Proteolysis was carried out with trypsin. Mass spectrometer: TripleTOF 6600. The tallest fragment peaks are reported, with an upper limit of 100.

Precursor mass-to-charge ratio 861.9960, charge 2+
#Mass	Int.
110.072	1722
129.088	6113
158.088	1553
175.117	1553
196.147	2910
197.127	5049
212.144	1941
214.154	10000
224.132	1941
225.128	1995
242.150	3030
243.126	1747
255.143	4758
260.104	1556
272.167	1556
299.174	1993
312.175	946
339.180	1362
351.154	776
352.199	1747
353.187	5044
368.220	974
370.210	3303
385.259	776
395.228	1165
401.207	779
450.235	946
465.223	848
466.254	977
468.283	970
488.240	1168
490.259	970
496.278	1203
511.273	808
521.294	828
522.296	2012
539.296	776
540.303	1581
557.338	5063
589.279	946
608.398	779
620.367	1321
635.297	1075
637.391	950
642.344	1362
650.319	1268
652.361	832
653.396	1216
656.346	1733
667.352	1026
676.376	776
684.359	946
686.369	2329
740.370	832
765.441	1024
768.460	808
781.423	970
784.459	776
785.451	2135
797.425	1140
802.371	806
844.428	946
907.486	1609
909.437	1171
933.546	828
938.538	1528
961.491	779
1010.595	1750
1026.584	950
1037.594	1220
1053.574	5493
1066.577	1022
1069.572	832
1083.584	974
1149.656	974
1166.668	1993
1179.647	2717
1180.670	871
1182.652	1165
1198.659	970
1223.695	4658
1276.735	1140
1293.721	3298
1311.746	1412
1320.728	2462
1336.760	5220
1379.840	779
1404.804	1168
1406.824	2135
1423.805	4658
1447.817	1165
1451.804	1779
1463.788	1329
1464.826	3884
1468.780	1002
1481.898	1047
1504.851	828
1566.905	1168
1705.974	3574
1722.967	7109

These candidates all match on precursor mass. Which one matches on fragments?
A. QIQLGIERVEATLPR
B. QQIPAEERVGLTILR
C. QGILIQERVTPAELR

Answer: A, QIQLGIERVEATLPR. Tally of matched b and y ions: 12 for A, 3 for B and 8 for C.

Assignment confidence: secure
Fragment assignments:
* 175.117 = y1
* 214.154 = a2
* 225.128 = b2-NH3
* 242.150 = b2
* 255.143 = y2-NH3
* 272.167 = y2
* 352.199 = b3-H2O
* 353.187 = b3-NH3
* 370.210 = b3
* 385.259 = y3
* 522.296 = b5-H2O
* 557.338 = y5
* 653.396 = b6
* 785.451 = y7
* 938.538 = b8
* 1037.594 = b9
* 1053.574 = y9-NH3
* 1166.668 = b10
* 1223.695 = y11-NH3
* 1320.728 = b12-H2O
* 1336.760 = y12-NH3
* 1451.804 = b13
* 1464.826 = y13-NH3